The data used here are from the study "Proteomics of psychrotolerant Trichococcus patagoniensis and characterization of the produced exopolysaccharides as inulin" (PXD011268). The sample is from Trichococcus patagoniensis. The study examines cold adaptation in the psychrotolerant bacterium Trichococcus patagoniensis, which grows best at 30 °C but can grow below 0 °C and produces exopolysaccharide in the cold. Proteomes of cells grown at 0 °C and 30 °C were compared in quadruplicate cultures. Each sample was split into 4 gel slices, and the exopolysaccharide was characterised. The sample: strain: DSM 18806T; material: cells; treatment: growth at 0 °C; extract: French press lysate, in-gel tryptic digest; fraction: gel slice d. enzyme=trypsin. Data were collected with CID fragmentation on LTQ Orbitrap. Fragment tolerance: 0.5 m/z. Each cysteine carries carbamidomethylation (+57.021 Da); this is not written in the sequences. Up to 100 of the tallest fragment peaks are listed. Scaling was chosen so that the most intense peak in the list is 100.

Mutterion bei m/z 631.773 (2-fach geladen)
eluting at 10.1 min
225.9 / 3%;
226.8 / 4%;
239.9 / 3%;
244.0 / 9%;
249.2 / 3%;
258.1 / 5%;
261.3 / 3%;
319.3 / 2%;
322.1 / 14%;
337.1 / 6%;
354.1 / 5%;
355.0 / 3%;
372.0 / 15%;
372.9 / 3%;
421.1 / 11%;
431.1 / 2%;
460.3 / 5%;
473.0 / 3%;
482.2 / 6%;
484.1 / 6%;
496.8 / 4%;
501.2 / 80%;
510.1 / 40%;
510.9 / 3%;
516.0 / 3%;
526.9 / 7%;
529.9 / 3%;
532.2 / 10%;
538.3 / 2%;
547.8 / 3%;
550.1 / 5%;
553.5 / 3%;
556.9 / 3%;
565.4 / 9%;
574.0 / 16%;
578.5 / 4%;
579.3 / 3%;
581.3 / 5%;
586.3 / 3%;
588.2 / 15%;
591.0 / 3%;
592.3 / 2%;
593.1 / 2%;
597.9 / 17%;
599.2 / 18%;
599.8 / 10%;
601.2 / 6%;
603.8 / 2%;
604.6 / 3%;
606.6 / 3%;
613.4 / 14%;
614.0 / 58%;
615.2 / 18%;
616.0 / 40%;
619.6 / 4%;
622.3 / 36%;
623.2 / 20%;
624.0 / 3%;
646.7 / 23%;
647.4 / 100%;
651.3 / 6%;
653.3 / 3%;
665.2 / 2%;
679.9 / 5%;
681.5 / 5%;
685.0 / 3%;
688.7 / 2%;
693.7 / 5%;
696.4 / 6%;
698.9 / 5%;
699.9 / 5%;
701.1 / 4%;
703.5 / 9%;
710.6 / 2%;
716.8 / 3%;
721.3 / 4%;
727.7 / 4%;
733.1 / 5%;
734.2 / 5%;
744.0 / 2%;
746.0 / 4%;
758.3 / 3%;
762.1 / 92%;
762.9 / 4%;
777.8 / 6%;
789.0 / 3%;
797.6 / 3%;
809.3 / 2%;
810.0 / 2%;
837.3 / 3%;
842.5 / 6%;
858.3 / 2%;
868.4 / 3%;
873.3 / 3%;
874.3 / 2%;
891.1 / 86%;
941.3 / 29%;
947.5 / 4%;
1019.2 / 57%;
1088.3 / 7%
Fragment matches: b(2)-H2O+ 225.9; b(2)+ 244.0; y(2)+ 322.1; b(3)-H2O+ 354.1; b(3)+ 372.0; b(3)+ isotope 372.9; y(3)+ 421.1; a(4)+ 473.0; b(4)-NH3+ 484.1; b(4)+ 501.2; y(8)++ 510.1; y(4)-H2O+ 532.2; y(4)+ 550.1; y(9)-H2O++ 565.4; y(9)++ 574.0; a(5)+ 588.2; b(5)-H2O+ 597.9; b(5)-NH3+ 599.2; b(5)+ 616.0; precursor-H2O++ 622.3; y(5)+ 647.4; y(6)+ 762.1; y(7)-H2O+ 873.3; y(7)+ 891.1; b(8)+ 941.3; y(8)+ 1019.2; b(9)+ 1088.3
Best candidate: DQQEDPEVM(ox)R, probability 0.99
Calculated monoisotopic mass: 1261.5245 Da | Intensity explained: 65% | Bond coverage: 9 of 9 | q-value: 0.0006 | Taxon: Trichococcus patagoniensis | Residues whose order the peaks leave open: none